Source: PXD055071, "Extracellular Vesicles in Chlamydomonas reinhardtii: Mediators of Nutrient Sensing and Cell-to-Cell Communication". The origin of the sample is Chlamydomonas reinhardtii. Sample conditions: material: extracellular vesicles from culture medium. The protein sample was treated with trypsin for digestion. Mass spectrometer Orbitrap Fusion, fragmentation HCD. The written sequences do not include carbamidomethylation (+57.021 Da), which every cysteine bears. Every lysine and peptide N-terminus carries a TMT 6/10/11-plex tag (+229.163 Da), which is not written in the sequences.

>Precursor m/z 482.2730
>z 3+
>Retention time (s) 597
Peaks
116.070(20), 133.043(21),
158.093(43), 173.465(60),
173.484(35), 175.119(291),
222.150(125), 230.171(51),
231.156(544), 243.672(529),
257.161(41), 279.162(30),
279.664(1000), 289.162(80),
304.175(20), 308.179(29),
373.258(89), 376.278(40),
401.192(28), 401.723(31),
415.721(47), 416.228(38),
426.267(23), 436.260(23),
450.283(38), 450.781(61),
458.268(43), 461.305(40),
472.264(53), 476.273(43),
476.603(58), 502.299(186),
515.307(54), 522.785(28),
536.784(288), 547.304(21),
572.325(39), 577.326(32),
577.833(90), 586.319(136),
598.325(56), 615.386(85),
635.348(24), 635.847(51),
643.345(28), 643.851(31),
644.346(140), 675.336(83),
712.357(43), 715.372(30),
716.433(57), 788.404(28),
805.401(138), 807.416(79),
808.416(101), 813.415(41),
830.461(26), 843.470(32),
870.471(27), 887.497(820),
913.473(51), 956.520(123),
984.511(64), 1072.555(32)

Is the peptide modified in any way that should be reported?
Yes. On the peptide: deamidation on N3.

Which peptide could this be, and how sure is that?
GRN[Deamidated]GNTIEVVR (99%)

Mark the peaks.
175.119 y1, 373.258 y3, 502.299 y4, 615.386 y5, 716.433 y6, 887.497 y8, 222.150 b2++, 279.664 b3++, 415.721 b6++, 472.264 b7++, 1072.555 b8, 536.784 b8++, 586.319 b9++, 635.847 b10++, 158.093 y1-NH3, 257.161 y2-NH3, 870.471 y8-NH3, 984.511 y9-H2O, 426.267 b2-NH3, 712.357 b5-NH3, 813.415 b6-NH3, 476.273 prec-H2O+++, 476.603 prec-NH3+++, 230.171 intact tag

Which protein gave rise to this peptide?
cGMP-dependent protein kinase (CL-PK2, Q9FXQ0), residues 329 to 339 (shared; other genes: 2).

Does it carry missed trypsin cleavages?
1 (after R2).

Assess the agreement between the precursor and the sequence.
Against the calculated m/z of 482.2738, the error is -1.7 ppm.

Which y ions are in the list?
y1, y3, y4, y5, y6 and y8.